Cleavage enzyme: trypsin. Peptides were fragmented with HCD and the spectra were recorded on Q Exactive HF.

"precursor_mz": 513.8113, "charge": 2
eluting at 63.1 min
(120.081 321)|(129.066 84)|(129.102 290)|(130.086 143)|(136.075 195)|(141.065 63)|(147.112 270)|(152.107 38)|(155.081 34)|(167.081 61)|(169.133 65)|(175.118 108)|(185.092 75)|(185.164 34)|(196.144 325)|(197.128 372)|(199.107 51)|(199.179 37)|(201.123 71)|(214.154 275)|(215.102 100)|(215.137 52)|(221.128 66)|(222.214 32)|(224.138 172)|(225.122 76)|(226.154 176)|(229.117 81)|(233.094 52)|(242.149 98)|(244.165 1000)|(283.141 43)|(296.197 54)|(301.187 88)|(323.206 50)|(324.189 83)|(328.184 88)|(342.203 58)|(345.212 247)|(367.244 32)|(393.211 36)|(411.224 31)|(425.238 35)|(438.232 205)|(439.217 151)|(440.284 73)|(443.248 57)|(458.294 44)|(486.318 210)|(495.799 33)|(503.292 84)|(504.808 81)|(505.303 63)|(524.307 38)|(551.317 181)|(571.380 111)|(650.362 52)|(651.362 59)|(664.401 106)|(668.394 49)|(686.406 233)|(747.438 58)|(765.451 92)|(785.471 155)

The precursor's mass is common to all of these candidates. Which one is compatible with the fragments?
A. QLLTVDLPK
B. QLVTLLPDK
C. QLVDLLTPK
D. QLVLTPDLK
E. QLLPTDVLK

C

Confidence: 99%
Ion assignments:
  129.102 y1-H2O+
  130.086 y1-NH3+
  147.112 y1+
  197.128 int. LT-H2O
  199.107 int. TP
  201.123 int. DL-CO
  214.154 a2+
  215.102 int. VD
  215.137 int. LT
  224.138 b2-H2O+
  225.122 b2-NH3+
  226.154 y2-H2O+
  229.117 int. DL
  242.149 b2+
  244.165 y2+
  323.206 b3-H2O+
  324.189 b3-NH3+
  328.184 y3-NH3+
  342.203 int. DLL
  345.212 y3+
  438.232 b4-H2O+
  439.217 b4-NH3+
  440.284 y4-H2O+
  443.248 int. DLLT
  458.294 y4+
  504.808 precursor-H2O++
  505.303 precursor-NH3++
  551.317 b5-H2O+
  571.380 y5+
  664.401 b6-H2O+
  668.394 y6-H2O+
  686.406 y6+
  765.451 b7-H2O+
  785.471 y7+